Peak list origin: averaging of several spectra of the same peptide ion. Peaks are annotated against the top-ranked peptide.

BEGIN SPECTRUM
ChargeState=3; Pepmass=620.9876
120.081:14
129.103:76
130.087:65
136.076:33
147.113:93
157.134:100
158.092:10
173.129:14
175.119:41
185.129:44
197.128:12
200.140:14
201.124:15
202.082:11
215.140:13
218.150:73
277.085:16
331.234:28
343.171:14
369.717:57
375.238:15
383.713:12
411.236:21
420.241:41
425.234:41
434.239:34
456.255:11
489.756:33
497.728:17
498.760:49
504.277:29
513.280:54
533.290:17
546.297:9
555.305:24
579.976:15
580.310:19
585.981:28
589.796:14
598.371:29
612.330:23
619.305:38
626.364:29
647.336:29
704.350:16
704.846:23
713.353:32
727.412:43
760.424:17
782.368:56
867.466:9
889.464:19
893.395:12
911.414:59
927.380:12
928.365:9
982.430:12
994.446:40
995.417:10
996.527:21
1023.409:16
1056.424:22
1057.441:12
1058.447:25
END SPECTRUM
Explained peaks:
147.11	y1
218.15	y2
331.23	y3
533.29	y5
647.34	y6
760.42	y7
889.46	y8
343.17	b3
456.26	b4
513.28	b5
626.36	b6
129.10	y1-H2O
130.09	y1-NH3
200.14	y2-H2O
201.12	y2-NH3
598.37	a6
Match: RGELGIM[Carbamidomethyl]GTELNSDLAK
Reliability: 0.98
Formula: C77H133N23O28S | Intensity explained: 32% | Cleavages seen: 11 of 16

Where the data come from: The sample derives from Escherichia coli. Peptide fragmentation: HCD.